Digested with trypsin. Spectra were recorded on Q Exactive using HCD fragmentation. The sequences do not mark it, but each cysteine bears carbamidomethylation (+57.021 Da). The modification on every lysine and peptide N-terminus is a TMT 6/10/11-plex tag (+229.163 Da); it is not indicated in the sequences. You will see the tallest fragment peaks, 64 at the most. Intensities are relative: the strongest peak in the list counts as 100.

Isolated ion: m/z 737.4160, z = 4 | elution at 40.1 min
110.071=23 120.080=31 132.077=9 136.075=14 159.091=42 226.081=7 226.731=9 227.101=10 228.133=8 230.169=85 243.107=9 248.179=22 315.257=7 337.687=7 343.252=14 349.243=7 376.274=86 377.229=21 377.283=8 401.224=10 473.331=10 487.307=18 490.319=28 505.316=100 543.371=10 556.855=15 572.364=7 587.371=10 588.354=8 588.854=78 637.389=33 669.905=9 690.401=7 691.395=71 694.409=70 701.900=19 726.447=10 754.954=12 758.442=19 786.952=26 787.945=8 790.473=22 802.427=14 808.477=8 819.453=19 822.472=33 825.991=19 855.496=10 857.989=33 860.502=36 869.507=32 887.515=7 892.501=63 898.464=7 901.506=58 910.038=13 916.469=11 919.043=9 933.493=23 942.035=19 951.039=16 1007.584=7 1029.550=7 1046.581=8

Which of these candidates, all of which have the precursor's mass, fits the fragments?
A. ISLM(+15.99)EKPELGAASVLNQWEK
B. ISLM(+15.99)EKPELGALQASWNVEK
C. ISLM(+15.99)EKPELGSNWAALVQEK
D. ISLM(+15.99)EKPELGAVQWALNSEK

Best fit: A
Matched ions (b and y): 17 for A, 12 for B, 12 for C and 12 for D.

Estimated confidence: secure
Assigned peaks: imm. W at 159.091 | int PE at 227.101 | int LN at 228.133 | cleaved tag at 230.169 | int NQ at 243.107 | a1 at 315.257 | y3-NH3++ at 337.687 | b1 at 343.252 | y1 at 376.274 | y1 M+1 at 377.283 | y4-H2O++ at 401.224 | y2-H2O at 487.307 | y2 at 505.316 | b3 at 543.371 | b6++ at 588.854 | b4 at 690.401 | y3 at 691.395 | b8++ at 701.900 | b9++ at 758.442 | b10++ at 786.952 | y4-NH3 at 802.427 | b11++ at 822.472 | b12++ at 857.989 | b13-H2O++ at 892.501 | b13++ at 901.506 | y5-NH3 at 916.469 | y5 at 933.493 | b14-H2O++ at 942.035 | b14++ at 951.039 | b15++ at 1007.584 | y6-NH3 at 1029.550 | y6 at 1046.581